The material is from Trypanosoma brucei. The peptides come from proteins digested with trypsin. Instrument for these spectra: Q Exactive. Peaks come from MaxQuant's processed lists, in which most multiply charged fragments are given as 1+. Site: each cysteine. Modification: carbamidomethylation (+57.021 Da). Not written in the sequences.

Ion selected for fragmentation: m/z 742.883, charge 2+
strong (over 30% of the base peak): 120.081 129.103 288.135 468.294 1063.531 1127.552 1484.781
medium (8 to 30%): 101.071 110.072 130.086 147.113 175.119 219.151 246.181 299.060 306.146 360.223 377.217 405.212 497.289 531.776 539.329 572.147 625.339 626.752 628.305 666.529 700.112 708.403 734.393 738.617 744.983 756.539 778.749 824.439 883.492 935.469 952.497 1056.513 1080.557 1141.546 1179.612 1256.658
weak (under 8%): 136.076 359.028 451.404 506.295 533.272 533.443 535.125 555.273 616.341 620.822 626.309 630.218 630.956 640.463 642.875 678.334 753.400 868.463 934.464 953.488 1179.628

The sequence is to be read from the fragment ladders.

The uncharged mass of the precursor at m/z 742.883 (2+) is 1483.751 Da.

For the y series, read from the C-terminus and start from water plus a proton (19.018):
y1 147.113: +128.095 = K
y2 246.181: +99.068 = V
y3 360.223: +114.042 = N
y4 497.289: +137.066 = H
y5 625.339: +128.050 = Q
y6 753.400: +128.061 = Q
y7 824.439: +71.039 = A
y8 952.497: +128.058 = Q
y9 1080.557: +128.060 = Q
y10 1179.628: +99.071 = V
From the final y ion to the whole peptide (MH+): 305.13 = a gap, left open

b series from the N-terminal end, starting value H+ (1.007):
b? 306.146: +305.139 = a gap, left open
b? 405.212: +99.066 = V
b? 533.272: +128.060 = Q

Combined: [305.139 Da]VQQAQQHNVK. These steps give only the mass of each gap.

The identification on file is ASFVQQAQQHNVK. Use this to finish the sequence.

- ASF: calculated 305.138, observed 305.139
Calculated mass 1483.753 Da; observed 1483.751 Da.

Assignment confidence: almost certain, 99%
Peak annotations:
101.071,imm Q
110.072,imm H
120.081,imm F
129.103,y1-18
130.086,y1-17
147.113,y1
246.181,y2
288.135,b3-18
306.146,b3
360.223,y3
377.217,a4
405.212,b4
497.289,y4
533.272,b5
625.339,y5
753.400,y6
824.439,y7
935.469,y8-17
952.497,y8
1063.531,y9-17
1080.557,y9
1179.628,y10